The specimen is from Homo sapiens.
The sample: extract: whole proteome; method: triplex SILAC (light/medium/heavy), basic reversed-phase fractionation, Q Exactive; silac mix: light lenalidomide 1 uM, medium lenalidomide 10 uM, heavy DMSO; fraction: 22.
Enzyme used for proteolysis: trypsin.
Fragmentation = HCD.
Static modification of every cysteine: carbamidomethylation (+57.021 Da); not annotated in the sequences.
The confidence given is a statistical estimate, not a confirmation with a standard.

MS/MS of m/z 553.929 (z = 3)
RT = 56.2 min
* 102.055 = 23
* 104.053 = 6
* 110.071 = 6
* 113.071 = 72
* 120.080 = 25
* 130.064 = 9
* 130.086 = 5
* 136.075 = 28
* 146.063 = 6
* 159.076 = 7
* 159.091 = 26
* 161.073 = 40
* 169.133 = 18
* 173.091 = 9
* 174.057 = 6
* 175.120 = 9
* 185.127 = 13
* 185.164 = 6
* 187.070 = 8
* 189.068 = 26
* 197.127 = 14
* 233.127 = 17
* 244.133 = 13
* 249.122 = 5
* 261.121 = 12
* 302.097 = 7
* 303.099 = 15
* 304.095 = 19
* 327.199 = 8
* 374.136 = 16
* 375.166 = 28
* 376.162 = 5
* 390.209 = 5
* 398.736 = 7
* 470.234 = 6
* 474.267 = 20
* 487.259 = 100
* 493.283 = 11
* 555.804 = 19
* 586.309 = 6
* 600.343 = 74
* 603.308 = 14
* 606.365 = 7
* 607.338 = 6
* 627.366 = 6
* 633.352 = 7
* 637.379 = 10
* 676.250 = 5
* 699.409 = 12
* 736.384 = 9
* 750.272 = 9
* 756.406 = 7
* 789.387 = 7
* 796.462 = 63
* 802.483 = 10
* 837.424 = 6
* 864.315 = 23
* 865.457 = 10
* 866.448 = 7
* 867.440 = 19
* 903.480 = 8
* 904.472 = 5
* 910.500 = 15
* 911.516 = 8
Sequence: GMDADPYNPVLPTNR
Posterior probability: 0.99
Modifications: none; Monoisotopic mass: 1658.7723 Da; Bond coverage: 9 of 14; Source protein: RNA polymerase II-associated protein 3 (RPAP3, Q9H6T3); Taxon: Homo sapiens; Measured neutral mass: 1658.765 Da; Residues whose order the peaks leave open: G1-M2, A4-Y7, T13-N14
Matched peaks: 175.120: y(1), 390.209: y(3), 487.259: y(4), 244.133: y(4)^2, 600.343: y(5), 699.409: y(6), 796.462: y(7), 398.736: y(7)^2, 910.500: y(8), 189.068: b(2), 304.095: b(3), 750.272: b(7), 864.315: b(8), 470.234: y(4)-17, 161.073: a(2), 159.076: DA-28 internal, 169.133: PV-28 internal, 187.070: DA internal, 197.127: PV internal, 233.127: PY-28 internal, 261.121: PY internal, 302.097: DAD internal, 375.166: PYN internal, 104.053: Imm-M, 136.075: Imm-Y